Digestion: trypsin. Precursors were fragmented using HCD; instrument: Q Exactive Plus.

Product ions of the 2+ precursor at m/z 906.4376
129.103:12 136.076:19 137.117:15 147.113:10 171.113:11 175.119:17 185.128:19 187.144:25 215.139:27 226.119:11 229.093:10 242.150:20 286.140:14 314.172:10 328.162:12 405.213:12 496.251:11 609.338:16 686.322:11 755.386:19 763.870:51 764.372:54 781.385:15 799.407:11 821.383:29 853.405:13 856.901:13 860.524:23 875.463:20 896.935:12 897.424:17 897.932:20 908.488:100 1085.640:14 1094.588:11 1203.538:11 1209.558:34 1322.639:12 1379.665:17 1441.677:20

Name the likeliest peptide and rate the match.
VADFGLC[+125.0477]KEDITYGR - very high

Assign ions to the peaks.
764.372 -> y12^2+ iso1, 763.870 -> y12^2+, 1209.558 -> y9, 821.383 -> y13^2+, 897.932 -> precursor-H2O^2+ iso1, 136.076 -> immonium Y, 1379.665 -> y11, 175.119 -> y1, 897.424 -> precursor-H2O^2+, 609.338 -> y5, 286.140 -> b3, 853.405 -> y7, 856.901 -> y14^2+, 1322.639 -> y10, 1203.538 -> b10, 496.251 -> y4, 171.113 -> b2

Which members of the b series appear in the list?
b2, b3 and b10.

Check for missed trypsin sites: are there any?
The sequence shows 1: after K8.

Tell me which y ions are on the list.
y1, y4, y5, y7, y9, y10, y11, y12, y13 and y14.

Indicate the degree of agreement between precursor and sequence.
Theoretical m/z = 906.4353, thus error = +2.6 ppm.